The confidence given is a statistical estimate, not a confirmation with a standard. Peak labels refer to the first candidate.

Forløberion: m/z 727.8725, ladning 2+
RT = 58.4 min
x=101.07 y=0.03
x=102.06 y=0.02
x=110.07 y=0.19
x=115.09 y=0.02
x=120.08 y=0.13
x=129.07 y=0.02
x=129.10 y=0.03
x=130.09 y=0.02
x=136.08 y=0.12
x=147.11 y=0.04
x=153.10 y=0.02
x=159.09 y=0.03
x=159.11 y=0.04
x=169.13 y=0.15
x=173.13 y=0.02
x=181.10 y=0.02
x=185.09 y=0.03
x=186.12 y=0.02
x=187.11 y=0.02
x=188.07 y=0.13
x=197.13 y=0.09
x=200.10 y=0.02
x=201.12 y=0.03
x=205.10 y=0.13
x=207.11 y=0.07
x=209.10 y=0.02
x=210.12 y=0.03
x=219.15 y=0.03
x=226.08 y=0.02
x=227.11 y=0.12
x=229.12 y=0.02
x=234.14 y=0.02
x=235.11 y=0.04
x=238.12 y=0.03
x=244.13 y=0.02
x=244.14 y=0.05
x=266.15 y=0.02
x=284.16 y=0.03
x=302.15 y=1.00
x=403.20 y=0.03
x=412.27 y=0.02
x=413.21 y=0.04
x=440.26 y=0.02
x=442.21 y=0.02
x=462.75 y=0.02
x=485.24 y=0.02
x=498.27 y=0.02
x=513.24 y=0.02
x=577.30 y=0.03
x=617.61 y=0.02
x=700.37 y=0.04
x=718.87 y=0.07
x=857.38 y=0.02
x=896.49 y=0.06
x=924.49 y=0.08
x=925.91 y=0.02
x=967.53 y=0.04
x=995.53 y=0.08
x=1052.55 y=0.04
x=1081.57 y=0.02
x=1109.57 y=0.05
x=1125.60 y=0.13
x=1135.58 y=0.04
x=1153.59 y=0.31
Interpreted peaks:
101.07  internal AG-CO
129.07  internal AG
159.09  imm(W)
159.11  internal VS-CO
169.13  internal PV-CO
187.11  internal VS
197.13  internal PV
205.10  y1
227.11  b2-NH3
244.14  b2
266.15  internal PVS-H2O
284.16  internal PVS
302.15  y2
403.20  y3
412.27  a4
413.21  b8++
440.26  b4
442.21  y4-H2O
462.75  b9++
485.24  internal PVSSN
498.27  b10++
513.24  y5-H2O
577.30  b12++
718.87  parent-H2O++
896.49  a9
924.49  b9
967.53  a10
995.53  b10
1052.55  b11
1125.60  a12
1135.58  b12-H2O
1153.59  b12
Peptide: SRPVSSNPVAGTPW (0.99)
Elemental formula: C64H99N19O20; Calculated monoisotopic mass: 1453.7314 Da; Share of listed intensity explained: 68%; Bond coverage: 8 of 13; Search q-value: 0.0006; Precursor neutral mass: 1453.730 Da; Termini: one end was not made by the enzyme; Order not shown by the fragments: S1-R2, P3-V4, S5-P8

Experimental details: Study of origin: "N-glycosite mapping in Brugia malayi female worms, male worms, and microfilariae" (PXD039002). The sample derives from Brugia malayi. The sample: material: microfilariae; time: microfilariae; treatment: PNGase F deglycosylation in 18O water; extract: total tryptic peptides (no enrichment). The digestion used trypsin. Fragment spectra were generated by HCD and measured on Q Exactive.